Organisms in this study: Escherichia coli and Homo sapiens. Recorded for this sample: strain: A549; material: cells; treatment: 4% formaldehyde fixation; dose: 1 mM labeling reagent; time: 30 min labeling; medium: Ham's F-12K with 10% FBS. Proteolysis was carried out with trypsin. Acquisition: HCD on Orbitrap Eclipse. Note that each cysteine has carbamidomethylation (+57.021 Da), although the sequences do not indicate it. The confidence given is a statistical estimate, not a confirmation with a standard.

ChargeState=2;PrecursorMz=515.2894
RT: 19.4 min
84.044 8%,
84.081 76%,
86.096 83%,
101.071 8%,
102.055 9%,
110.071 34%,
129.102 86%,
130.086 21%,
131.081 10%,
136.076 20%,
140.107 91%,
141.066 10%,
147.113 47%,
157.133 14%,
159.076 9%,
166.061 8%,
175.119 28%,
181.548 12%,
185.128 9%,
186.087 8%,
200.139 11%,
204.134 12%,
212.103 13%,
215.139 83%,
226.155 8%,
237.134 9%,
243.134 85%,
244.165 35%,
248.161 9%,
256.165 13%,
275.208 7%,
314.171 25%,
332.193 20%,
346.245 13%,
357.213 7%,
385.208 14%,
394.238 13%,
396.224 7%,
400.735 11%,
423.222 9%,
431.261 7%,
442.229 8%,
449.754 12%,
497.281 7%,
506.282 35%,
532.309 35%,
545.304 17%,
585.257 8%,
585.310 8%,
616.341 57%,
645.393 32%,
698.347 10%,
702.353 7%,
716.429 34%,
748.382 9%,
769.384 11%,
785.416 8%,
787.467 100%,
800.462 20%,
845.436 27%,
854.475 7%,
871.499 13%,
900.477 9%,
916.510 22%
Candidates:
- GTAK(+56.03)ANVGAGK | 0.90
Modified residues: propionylation on K4 | Formula: C43H76N14O15 | Calculated mass: 1028.5615 Da | Bonds covered: 8 of 10 | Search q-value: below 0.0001 | Protein: Small ribosomal subunit protein eS24 (RPS24, P62847) | Location: 119-129 | Taxon: Homo sapiens | Residues the ladder does not order: G1-T2, G8-A9
Identified fragments:
y1	147.113
y2	204.134
y4	332.193
y5	431.261
y6	545.304
y7	616.341
y8	800.462
y8++	400.735
y9	871.499
b2	159.076
y1-H2O	129.102
y1-NH3	130.086
y9-NH3	854.475
b2-H2O	141.066
b3-H2O	212.103
b4-H2O	396.224
a2	131.081
prec-H2O++	506.282
internal GAG	186.087
internal TAK(+56.03)	357.213
imm(K-NH3)	84.081